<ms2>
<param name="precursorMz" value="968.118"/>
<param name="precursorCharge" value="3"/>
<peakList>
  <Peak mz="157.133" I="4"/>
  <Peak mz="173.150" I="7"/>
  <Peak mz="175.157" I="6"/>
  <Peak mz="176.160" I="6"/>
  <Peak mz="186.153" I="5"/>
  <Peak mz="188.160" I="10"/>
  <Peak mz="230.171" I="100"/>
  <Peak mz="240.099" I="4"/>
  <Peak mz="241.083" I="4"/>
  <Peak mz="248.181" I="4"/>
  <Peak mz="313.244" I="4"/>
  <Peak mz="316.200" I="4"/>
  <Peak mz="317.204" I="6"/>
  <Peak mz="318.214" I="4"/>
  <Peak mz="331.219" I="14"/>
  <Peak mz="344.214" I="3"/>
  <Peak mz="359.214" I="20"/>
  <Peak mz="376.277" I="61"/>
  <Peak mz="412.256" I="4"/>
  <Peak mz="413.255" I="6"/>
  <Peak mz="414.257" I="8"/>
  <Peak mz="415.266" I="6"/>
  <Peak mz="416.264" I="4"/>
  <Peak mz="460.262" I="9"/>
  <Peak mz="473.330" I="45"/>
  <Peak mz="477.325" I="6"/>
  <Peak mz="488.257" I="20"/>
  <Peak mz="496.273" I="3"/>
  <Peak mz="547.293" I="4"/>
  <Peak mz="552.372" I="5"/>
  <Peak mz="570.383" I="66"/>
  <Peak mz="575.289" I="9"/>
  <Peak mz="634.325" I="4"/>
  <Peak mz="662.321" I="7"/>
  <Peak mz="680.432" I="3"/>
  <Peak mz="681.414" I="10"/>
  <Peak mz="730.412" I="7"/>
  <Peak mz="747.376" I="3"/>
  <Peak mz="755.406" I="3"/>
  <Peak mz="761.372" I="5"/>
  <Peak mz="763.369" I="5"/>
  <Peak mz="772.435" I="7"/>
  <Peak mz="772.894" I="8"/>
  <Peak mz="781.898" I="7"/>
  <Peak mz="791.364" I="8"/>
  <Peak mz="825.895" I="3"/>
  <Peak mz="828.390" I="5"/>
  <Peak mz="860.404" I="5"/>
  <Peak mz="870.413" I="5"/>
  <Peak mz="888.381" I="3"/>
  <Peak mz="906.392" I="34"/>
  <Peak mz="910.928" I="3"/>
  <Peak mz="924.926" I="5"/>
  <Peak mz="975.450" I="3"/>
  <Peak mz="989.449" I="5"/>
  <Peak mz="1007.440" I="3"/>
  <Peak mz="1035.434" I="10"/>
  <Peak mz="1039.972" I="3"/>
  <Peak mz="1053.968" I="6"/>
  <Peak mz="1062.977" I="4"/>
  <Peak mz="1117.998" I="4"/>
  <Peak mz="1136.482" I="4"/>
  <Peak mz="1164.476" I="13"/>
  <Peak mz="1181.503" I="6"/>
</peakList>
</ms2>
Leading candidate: [+229.1629]-EESSEDEEK[+229.1629]ES[+79.9663]EEEQPPK[+229.1629] - secure, 99%
Chemical formula: C109[13C]12H192N24[15N]3O52P | Protein: Protein DEK (Dek, Q7TNV0) | Residues: 245-262 | Neutral mass: 2901.332 Da | Residues the ladder does not order: S11-Q15
Assignments: 230.171 = tag ion; 331.219 = a1; 359.214 = b1; 376.277 = y1; 460.262 = a2; 473.330 = y2; 488.257 = b2; 547.293 = a3; 552.372 = y3-H2O; 570.383 = y3; 575.289 = b3; 634.325 = a4; 662.321 = b4; 680.432 = y4-H2O; 681.414 = y4-NH3; 761.372 = b9²⁺; 763.369 = a5; 791.364 = b5; 825.895 = b10²⁺; 860.404 = b11-H3PO4²⁺; 888.381 = b6-H2O; 906.392 = b6; 924.926 = b12-H3PO4²⁺; 989.449 = b13-H3PO4²⁺; 1007.440 = a7; 1035.434 = b7; 1053.968 = b14-H3PO4²⁺; 1117.998 = b15-H3PO4²⁺; 1136.482 = a8; 1164.476 = b8

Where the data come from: Sample organism: Mus musculus. Sample details: strain: C57BL/6J; material: pancreatic islets.